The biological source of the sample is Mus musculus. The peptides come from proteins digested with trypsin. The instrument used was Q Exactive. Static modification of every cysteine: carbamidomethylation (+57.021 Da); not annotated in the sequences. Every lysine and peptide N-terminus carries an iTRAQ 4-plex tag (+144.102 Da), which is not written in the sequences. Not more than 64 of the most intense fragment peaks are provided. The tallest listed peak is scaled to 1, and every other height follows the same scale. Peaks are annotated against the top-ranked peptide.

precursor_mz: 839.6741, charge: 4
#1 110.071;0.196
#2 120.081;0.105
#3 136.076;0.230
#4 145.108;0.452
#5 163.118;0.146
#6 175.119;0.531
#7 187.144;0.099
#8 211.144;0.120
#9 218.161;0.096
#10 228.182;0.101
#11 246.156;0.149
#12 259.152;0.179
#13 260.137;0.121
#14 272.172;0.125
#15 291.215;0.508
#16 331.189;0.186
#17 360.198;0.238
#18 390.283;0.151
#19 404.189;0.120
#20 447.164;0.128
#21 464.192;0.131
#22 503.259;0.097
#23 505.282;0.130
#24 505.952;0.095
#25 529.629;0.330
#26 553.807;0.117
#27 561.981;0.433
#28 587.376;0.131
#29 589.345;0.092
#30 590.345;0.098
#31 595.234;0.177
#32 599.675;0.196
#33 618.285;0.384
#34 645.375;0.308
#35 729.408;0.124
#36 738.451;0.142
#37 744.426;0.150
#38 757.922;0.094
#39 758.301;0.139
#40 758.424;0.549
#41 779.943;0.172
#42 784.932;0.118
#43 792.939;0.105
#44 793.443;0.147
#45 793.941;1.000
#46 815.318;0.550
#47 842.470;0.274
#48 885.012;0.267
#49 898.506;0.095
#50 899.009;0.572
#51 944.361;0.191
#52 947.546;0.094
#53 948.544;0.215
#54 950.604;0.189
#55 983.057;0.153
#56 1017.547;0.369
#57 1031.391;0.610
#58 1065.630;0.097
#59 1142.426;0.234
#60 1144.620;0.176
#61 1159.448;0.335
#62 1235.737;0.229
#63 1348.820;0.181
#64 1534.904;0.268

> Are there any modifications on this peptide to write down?
No, there is none to report.

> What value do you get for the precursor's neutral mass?
In daltons, 3354.667, from (m/z − 1.00728) × 4.

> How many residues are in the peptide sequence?
26 amino acid residues.

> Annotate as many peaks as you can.
imm. Y = 136.076, cleaved tag = 145.108, y1 = 175.119, internal-PL = 211.144, a1 = 218.161, b1 = 246.156, y3-NH3 = 447.164, y3 = 464.192, b10^3 = 505.952, b11^3 = 529.629, b12^3 = 561.981, b3-H2O = 587.376, y4 = 595.234, b13^3 = 599.675, b8^2 = 645.375, y5 = 758.301, b10^2 = 758.424, b11-H2O^2 = 784.932, b11^2 = 793.941, y6 = 815.318, b12^2 = 842.470, b13^2 = 899.009, y7 = 944.361, b14^2 = 948.544, b15-H2O^2 = 983.057, b7 = 1017.547, y8 = 1031.391, y9-NH3 = 1142.426, y9 = 1159.448

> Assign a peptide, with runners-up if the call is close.
  TKSPAEDKPEAPLVSTLQSEGYMCER [0.99]